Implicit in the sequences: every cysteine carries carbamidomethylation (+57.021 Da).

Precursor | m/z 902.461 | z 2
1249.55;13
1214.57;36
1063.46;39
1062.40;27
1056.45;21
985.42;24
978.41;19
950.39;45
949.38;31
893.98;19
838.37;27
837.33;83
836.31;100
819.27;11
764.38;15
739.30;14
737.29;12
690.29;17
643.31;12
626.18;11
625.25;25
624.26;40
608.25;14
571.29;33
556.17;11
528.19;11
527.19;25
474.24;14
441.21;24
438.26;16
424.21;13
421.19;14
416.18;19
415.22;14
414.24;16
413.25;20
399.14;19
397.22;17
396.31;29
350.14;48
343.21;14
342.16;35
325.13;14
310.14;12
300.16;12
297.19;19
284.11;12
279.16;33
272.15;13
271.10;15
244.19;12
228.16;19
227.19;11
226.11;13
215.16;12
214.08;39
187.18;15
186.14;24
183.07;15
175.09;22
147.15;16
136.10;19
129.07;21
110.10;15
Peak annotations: 147.15: y1 +K | 310.14: y2 +Y | 438.26: y3 +Q | 624.26: y5 +GE | 739.30: y6 +D | 836.31: y7 +P | 949.38: y8 +L | 1062.40: y9 +I | 129.07: b2 +AG | 228.16: b3 +V | 342.16: b4 +N | 441.21: b5 +V | 556.17: b6 +D | 643.31: b7 +S | 421.19: y3-NH3 | 325.13: b4-NH3 | 424.21: b5-NH3 | 413.25: a5 | 136.10: Y immonium
Best candidate: AGVNVDSVILPDGEQYK
Probability correct: 99%
PTMs: none
Elemental formula: C79H126N20O28
Backbone bonds with an ion: 14 of 16
Observed mass: 1802.907 Da
Order not fixed by the main ion series: A1-G2, G13-E14

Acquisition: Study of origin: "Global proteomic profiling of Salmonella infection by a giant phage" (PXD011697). Source species: Salmonella phage SPN3US. Sample conditions: material: cells; medium: M9CA medium with glucose. Digestion enzyme: trypsin. The instrument in this experiment was Orbitrap Fusion Lumos. Expect fragment mass errors of up to 0.5 m/z.